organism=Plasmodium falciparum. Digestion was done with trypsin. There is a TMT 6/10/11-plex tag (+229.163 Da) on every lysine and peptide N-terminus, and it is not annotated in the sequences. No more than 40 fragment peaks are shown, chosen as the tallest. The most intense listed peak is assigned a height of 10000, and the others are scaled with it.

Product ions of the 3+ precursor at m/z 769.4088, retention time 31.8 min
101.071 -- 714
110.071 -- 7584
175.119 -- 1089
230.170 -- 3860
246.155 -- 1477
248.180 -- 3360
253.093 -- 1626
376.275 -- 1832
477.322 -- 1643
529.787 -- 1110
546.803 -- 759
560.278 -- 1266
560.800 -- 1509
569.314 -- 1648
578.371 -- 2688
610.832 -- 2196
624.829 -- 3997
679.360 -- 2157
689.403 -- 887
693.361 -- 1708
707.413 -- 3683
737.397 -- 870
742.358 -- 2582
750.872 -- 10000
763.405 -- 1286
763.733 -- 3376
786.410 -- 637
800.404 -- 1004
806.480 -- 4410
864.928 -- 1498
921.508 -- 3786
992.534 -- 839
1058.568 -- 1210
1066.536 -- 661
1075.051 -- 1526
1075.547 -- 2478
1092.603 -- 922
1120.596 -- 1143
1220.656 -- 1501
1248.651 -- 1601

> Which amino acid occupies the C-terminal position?
Lysine, written K.

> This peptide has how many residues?
15 residues long.

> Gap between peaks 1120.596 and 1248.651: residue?
It works out to 128.055, which fits glutamine (Q) (residue mass 128.059).

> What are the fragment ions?
mz,ion
376.275,y1
477.322,y2
578.371,y3
707.413,y4
806.480,y5
921.508,y6
1058.568,y7
529.787,y7++
992.534,b6
1120.596,b7
560.800,b7++
1248.651,b8
624.829,b8++
693.361,b9++
750.872,b10++
800.404,b11++
864.928,b12++
689.403,y4-H2O
742.358,b10-NH3++
1092.603,a7
1220.656,a8
763.405,p-H2O+++
763.733,p-NH3+++
253.093,internal HD
101.071,imm Q
110.071,imm H
230.170,intact tag

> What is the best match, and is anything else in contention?
YRSELNQQHDVETTK (high, 99%)